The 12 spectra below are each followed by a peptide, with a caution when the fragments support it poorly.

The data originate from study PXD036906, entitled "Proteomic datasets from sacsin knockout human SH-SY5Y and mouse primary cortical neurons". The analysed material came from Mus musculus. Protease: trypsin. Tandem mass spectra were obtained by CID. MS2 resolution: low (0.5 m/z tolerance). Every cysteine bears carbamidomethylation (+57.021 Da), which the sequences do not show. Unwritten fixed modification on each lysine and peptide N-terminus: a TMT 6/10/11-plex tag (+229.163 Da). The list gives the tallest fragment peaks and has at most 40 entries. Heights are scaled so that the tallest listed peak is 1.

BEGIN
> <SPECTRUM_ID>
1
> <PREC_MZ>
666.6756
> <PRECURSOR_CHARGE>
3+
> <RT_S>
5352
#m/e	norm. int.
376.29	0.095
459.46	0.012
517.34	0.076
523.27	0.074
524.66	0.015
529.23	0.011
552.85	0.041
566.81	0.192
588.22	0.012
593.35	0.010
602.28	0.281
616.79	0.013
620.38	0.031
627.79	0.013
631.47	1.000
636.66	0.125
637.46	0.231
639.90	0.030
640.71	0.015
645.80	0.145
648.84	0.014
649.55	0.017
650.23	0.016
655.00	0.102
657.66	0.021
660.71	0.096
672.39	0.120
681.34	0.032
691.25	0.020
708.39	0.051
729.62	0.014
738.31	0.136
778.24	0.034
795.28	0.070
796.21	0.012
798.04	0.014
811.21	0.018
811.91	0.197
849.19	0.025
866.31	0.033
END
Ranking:
- DHSYWDVASANFK | 0.99
Molecular formula: C86[13C]8H134N20[15N]2O26
Assigned peaks:
376.29 → y1
517.34 → b6²⁺
523.27 → y2
566.81 → b7²⁺
602.28 → b8²⁺
620.38 → y3-NH3
636.66 → b9-H2O²⁺
637.46 → y3
645.80 → b9²⁺
660.71 → parent-H2O³⁺
672.39 → b10-H2O²⁺
681.34 → b10²⁺
708.39 → y4
738.31 → b11²⁺
795.28 → y5
796.21 → y5 13C
811.91 → b12²⁺
866.31 → y6

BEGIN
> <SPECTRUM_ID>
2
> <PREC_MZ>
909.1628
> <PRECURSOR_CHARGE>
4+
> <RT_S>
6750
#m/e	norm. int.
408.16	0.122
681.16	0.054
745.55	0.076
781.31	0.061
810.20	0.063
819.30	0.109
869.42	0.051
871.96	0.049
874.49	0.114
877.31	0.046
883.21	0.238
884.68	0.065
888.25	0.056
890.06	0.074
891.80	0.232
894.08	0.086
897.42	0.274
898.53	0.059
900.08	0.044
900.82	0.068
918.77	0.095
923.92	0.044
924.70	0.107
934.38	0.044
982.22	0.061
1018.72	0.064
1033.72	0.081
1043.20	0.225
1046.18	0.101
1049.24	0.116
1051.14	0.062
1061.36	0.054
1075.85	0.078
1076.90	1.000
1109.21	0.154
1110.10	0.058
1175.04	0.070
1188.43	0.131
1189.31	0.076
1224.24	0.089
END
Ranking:
- SVEEEMDPMTEEEAPDAGLGVPQQDAIQPEY | 0.60
- another sequence or form | 0.40
Assigned peaks:
408.16 → y3
918.77 → b14²⁺
934.38 → b6
1049.24 → b7
1188.43 → y10
1189.31 → y10 13C

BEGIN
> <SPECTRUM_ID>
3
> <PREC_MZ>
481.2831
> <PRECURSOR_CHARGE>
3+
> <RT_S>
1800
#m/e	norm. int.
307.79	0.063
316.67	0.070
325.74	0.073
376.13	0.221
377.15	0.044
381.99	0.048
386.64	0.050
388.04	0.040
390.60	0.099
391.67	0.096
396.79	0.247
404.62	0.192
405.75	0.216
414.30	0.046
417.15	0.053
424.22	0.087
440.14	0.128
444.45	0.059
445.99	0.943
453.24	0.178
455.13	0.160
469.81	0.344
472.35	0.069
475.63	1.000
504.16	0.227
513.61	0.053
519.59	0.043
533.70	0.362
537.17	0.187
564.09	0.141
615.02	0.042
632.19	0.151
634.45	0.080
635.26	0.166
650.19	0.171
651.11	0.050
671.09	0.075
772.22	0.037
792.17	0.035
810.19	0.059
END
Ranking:
- HAVLCQQK | 0.99
Molecular formula: C57[13C]8H110N16[15N]2O16S
Assigned peaks:
325.74 → b4²⁺
376.13 → y1
377.15 → y1 13C
396.79 → y4²⁺ or b5-H2O²⁺
405.75 → b5²⁺
453.24 → y5²⁺
469.81 → b6²⁺
504.16 → y2
533.70 → b7²⁺
537.17 → b3
632.19 → y3
650.19 → b4
651.11 → b4 13C
810.19 → b5

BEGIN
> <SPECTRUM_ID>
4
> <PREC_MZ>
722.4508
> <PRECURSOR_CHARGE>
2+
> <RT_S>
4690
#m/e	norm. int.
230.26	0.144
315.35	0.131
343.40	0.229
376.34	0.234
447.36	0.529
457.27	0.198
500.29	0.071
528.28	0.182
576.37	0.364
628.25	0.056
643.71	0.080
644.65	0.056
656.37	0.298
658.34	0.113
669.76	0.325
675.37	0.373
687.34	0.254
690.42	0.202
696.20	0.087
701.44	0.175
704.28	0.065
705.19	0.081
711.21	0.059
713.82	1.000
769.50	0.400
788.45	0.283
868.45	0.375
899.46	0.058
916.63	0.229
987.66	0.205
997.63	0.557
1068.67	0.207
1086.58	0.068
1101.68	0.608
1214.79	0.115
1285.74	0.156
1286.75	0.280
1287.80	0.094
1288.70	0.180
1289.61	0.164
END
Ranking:
- INAQLVEAK | 0.99
Molecular formula: C59[13C]8H116N14[15N]2O18
Assigned peaks:
315.35 → a1
343.40 → b1
376.34 → y1
447.36 → y2
457.27 → b2
500.29 → a3
528.28 → b3
576.37 → y3
656.37 → b4
658.34 → y4-NH3
675.37 → y4
713.82 → parent-H2O²⁺
769.50 → b5
788.45 → y5
868.45 → b6
899.46 → y6-NH3
916.63 → y6
987.66 → y7
997.63 → b7
1068.67 → b8
1101.68 → y8

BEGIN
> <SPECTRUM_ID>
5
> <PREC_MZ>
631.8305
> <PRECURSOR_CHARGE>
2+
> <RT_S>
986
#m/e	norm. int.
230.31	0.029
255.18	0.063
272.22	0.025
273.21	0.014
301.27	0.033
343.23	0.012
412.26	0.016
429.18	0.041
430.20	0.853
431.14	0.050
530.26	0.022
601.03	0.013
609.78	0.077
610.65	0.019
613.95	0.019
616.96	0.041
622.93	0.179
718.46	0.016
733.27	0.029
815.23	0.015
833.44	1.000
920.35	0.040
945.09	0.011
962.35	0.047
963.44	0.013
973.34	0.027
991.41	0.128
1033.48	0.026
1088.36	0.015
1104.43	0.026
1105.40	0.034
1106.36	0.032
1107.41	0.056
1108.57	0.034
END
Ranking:
- AQTSTDSAPR | 0.99
Molecular formula: C48[13C]4H88N15[15N]O20
Assigned peaks:
255.18 → y2-NH3
272.22 → y2
301.27 → b1
343.23 → y3
429.18 → b2
430.20 → y4
431.14 → y4 13C
530.26 → b3
622.93 → parent-H2O²⁺
733.27 → y7
833.44 → b6
920.35 → b7
962.35 → y9
973.34 → b8-H2O
991.41 → b8

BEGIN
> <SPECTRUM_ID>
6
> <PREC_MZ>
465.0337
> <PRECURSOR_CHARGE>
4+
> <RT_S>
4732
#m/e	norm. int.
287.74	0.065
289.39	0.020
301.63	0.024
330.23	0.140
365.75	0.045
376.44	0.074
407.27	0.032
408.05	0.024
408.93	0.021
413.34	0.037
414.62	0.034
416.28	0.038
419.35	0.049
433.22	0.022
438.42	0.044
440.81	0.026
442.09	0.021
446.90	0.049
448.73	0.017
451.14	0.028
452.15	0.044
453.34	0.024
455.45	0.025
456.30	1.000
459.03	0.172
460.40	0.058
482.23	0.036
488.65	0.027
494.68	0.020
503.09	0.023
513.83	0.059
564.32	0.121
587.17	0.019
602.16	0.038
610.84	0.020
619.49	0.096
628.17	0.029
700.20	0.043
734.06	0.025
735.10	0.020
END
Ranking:
- SWVQTLRPVNAK | 0.99
Molecular formula: C79[13C]8H143N21[15N]2O21
Assigned peaks:
503.09 → b2
513.83 → y7²⁺
564.32 → y8²⁺
602.16 → b3
619.49 → y9-H2O²⁺

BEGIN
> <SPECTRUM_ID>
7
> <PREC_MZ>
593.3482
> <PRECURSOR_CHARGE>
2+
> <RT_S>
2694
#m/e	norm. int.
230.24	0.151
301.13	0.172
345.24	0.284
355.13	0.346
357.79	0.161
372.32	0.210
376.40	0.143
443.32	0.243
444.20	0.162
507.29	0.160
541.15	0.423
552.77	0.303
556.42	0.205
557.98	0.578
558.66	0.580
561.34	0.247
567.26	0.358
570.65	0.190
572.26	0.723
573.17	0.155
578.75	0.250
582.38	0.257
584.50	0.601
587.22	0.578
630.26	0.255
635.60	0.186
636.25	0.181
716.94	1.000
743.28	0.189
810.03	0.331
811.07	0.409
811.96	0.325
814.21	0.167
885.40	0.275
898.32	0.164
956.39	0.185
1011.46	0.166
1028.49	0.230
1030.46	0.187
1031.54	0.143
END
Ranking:
- AAALGGGGGGLR | 0.99
Molecular formula: C47[13C]4H89N16[15N]O15
Assigned peaks:
301.13 → b1
345.24 → y3
372.32 → b2
443.32 → b3
556.42 → b4
584.50 → parent-H2O²⁺
630.26 → y8
743.28 → y9
885.40 → y11
898.32 → b10
1011.46 → b11

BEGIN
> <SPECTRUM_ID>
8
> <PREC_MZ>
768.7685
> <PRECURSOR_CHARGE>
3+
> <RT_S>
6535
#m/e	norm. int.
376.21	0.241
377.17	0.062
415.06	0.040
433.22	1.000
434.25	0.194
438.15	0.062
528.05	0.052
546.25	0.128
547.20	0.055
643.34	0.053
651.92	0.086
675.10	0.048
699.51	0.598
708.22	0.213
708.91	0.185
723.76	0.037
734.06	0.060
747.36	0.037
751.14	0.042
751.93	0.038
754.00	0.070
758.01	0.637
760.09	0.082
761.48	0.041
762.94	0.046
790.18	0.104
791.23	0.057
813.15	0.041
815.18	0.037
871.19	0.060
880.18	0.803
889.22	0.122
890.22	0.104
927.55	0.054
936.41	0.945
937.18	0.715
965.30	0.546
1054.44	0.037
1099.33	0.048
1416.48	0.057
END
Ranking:
- VDLQQQIM[Oxidation]TIVDELGK | 0.99
Molecular formula: C95[13C]8H176N22[15N]2O32S
Assigned peaks:
376.21 → y1
377.17 → y1 13C
433.22 → y2
434.25 → y2 13C
546.25 → y3
547.20 → y3 13C
651.92 → b9²⁺
699.51 → b10-H2O²⁺
708.22 → b10²⁺
758.01 → b11²⁺
790.18 → y5
791.23 → y5 13C
880.18 → b13²⁺
889.22 → y6
927.55 → b14-H2O²⁺
936.41 → b14²⁺
965.30 → b15²⁺
1054.44 → b7

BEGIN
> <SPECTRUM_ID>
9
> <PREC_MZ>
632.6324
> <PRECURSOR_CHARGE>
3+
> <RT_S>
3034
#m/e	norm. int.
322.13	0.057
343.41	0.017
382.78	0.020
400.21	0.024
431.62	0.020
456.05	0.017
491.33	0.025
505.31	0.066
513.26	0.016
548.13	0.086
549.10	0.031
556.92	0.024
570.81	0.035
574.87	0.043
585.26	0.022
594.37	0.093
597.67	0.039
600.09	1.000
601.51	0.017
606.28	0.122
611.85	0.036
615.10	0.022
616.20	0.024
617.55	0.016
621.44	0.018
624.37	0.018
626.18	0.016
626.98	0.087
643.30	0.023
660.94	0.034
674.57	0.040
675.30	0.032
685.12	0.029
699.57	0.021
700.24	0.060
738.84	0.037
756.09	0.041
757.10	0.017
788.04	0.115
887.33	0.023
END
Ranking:
- TS[Phospho]IHNFMAHPEFR | 0.65
- T[Phospho]SIHNFMAHPEFR | 0.30
The doubt is over which residue is modified.
Assigned peaks, taking the likeliest candidate:
322.13 → y2
382.78 → b5-H3PO4²⁺
400.21 → b2-H3PO4
505.31 → b6²⁺
513.26 → b3-H3PO4
548.13 → y4
549.10 → y4 13C
570.81 → b7²⁺
600.09 → parent-H3PO4³⁺
606.28 → b8²⁺
643.30 → y10²⁺
685.12 → y5
738.84 → b11-H3PO4²⁺
788.04 → b11²⁺
887.33 → y7

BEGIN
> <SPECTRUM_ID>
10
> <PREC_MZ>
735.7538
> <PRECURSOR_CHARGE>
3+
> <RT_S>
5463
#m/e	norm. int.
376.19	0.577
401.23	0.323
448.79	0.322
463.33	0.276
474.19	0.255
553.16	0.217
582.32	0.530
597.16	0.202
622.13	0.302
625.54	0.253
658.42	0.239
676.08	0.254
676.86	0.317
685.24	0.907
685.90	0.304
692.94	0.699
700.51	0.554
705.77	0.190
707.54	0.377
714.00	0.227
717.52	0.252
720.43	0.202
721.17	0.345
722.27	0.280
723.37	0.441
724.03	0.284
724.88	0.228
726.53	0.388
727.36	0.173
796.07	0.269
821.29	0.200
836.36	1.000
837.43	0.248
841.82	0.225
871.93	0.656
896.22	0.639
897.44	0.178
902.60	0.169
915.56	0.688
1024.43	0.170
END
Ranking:
- IPIPSVPTFQPTTPVPER | 0.90
Molecular formula: C100[13C]4H166N23[15N]O28
Assigned peaks:
401.23 → y3
448.79 → y8²⁺
553.16 → b3
582.32 → b9-H2O²⁺
597.16 → y5
685.24 → y12²⁺
796.07 → b13-H2O²⁺
836.36 → b6
837.43 → b6 13C
896.22 → y8
1024.43 → y9

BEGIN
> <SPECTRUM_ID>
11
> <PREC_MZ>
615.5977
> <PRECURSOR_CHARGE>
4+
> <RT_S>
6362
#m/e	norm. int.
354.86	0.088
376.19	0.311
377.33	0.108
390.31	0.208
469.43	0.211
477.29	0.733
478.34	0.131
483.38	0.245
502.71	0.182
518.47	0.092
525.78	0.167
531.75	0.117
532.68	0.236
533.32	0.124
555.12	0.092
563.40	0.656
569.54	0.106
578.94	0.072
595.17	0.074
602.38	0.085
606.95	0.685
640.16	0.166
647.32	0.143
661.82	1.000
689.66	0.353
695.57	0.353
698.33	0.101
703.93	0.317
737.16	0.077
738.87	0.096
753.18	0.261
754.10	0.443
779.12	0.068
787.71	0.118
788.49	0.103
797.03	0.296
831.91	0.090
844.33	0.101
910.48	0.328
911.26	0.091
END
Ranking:
- HDIIAWVNDIVSLNYTK | 0.99
Molecular formula: C108[13C]8H181N25[15N]2O31
Assigned peaks:
354.86 → b4²⁺
376.19 → y1
377.33 → y1 13C
390.31 → b5²⁺
477.29 → y2
478.34 → y2 13C
483.38 → b6²⁺
532.68 → b7²⁺
595.17 → b3
640.16 → y3
647.32 → b9²⁺
698.33 → y10²⁺
703.93 → b10²⁺
737.16 → y4-NH3
753.18 → b11²⁺
754.10 → y4
779.12 → b5
797.03 → b12²⁺
844.33 → b13-H2O²⁺
910.48 → b14²⁺

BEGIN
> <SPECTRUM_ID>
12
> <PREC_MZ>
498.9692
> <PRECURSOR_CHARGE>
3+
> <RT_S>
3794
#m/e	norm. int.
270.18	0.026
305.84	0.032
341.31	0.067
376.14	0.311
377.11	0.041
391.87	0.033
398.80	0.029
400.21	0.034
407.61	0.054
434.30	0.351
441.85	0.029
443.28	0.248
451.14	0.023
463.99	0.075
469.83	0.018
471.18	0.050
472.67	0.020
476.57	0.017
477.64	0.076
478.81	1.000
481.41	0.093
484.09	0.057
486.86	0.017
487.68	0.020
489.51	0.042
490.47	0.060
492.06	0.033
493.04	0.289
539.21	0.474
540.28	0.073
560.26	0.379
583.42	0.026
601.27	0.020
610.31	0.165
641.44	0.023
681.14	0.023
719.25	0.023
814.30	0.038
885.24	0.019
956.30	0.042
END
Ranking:
- LQELTAAYK | 0.99
Molecular formula: C63[13C]8H117N13[15N]2O19
Assigned peaks:
270.18 → y2²⁺
341.31 → y4²⁺
376.14 → y1
377.11 → y1 13C
407.61 → b5²⁺
434.30 → b6-H2O²⁺
443.28 → b6²⁺ or a2
471.18 → b2
478.81 → b7²⁺
493.04 → parent-H2O³⁺
539.21 → y2
540.28 → y2 13C
560.26 → b8²⁺
610.31 → y3
814.30 → b5
956.30 → b7